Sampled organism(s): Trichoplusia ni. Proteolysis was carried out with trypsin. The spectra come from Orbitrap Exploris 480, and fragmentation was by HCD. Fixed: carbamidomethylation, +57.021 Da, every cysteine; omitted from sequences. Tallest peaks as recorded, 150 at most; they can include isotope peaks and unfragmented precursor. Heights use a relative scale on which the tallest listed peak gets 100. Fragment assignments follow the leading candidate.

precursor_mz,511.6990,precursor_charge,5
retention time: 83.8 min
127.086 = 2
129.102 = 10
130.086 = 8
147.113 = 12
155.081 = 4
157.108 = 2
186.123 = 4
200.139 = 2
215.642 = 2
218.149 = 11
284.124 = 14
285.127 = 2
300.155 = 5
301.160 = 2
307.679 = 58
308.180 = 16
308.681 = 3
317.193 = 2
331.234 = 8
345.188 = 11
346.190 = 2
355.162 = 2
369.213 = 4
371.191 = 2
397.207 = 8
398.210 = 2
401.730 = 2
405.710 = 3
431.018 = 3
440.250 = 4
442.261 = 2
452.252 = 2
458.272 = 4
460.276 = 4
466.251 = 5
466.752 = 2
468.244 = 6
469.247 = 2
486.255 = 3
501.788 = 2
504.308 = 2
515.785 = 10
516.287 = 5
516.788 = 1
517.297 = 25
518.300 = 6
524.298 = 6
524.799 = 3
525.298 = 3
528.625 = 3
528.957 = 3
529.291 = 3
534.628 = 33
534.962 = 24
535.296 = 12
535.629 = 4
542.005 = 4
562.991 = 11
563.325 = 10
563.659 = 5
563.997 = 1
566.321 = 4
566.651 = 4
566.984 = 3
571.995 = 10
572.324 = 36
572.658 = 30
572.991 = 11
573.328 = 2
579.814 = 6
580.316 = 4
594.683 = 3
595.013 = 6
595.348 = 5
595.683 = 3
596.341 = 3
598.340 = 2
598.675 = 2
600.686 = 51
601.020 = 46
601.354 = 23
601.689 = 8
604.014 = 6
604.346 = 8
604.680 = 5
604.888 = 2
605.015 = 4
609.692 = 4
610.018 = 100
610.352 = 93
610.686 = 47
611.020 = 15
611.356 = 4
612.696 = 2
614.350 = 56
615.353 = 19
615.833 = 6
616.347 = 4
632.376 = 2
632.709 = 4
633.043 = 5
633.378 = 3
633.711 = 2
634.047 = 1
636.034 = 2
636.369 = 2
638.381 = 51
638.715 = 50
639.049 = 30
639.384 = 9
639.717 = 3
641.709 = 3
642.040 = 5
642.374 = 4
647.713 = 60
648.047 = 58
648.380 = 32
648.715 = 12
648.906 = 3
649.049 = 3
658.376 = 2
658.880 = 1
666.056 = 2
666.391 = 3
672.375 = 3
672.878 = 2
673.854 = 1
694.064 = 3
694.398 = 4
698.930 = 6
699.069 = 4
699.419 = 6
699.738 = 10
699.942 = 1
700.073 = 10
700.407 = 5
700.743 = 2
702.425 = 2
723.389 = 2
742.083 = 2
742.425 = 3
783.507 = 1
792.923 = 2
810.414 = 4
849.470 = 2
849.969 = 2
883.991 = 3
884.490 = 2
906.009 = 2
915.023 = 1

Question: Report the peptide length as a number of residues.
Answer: Residue count: 23.

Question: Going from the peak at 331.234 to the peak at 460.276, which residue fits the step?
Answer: The gap amounts to 129.042; the matching residue is glutamate (E) at residue mass 129.043.

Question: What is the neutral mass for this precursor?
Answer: Taking the proton mass 1.00728 off the m/z and then multiplying by 5 gives 2553.459 Da.

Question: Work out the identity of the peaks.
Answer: 147.11 is y1, 218.15 is y2, 331.23 is y3, 460.28 is y4, 517.30 is y5, 614.35 is y6, 307.68 is y6(2+), 604.89 is y11(2+), 698.93 is y13(2+), 666.06 is y18(3+), 699.74 is y19(3+), 345.19 is b3, 458.27 is b4, 401.73 is b7(2+), 466.25 is b8(2+), 515.79 is b9(2+), 579.81 is b10(2+), 673.85 is b12(2+), 723.39 is b13(2+), 534.63 is b14(3+), 572.32 is b15(3+), 610.02 is b16(3+), 647.71 is b17(3+), 699.07 is b19(3+), 742.08 is b20(3+), 129.10 is y1-H2O, 130.09 is y1-NH3, 200.14 is y2-H2O, 442.26 is y4-H2O, 596.34 is y6-H2O, 792.92 is b14-NH3(2+), 849.47 is b15-NH3(2+), 906.01 is b16-NH3(2+), 317.19 is a3, 127.09 is int PG-CO, 155.08 is int PG, 284.12 is int PGE, 300.16 is int GEL, 371.19 is int GELA, 397.21 is int LPGE, 468.24 is int PGELA, 285.13 is int PGE M+1, 301.16 is int GEL M+1, 308.18 is y6(2+) M+1, 308.68 is y6(2+) M+2, 346.19 is b3 M+1, 398.21 is int LPGE M+1, 466.75 is b8(2+) M+1, 469.25 is int PGELA M+1, 516.29 is b9(2+) M+1, 516.79 is b9(2+) M+2, 518.30 is y5 M+1, 534.96 is b14(3+) M+1, 535.30 is b14(3+) M+2, 535.63 is b14(3+) M+3, 572.66 is b15(3+) M+1, 572.99 is b15(3+) M+2, 573.33 is b15(3+) M+3, 580.32 is b10(2+) M+1, 610.35 is b16(3+) M+1, 610.69 is b16(3+) M+2, 611.02 is b16(3+) M+3, 615.35 is y6 M+1, 648.05 is b17(3+) M+1, 648.38 is b17(3+) M+2, 648.72 is b17(3+) M+3, 666.39 is y18(3+) M+1, 700.07 is y19(3+) M+1, 700.41 is y19(3+) M+2, 700.74 is y19(3+) M+3, 849.97 is b15-NH3(2+) M+1

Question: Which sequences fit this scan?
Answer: RSTITSREVQTSVRLLLPGELAK - 99%

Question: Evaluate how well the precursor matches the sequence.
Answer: Compared with the calculated m/z (511.6993), the error amounts to -0.6 ppm.

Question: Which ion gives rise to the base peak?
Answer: The signal at m/z 610.018 is annotated b16(3+): the first 16 residues (RSTITSREVQTSVRLL), charge 3+.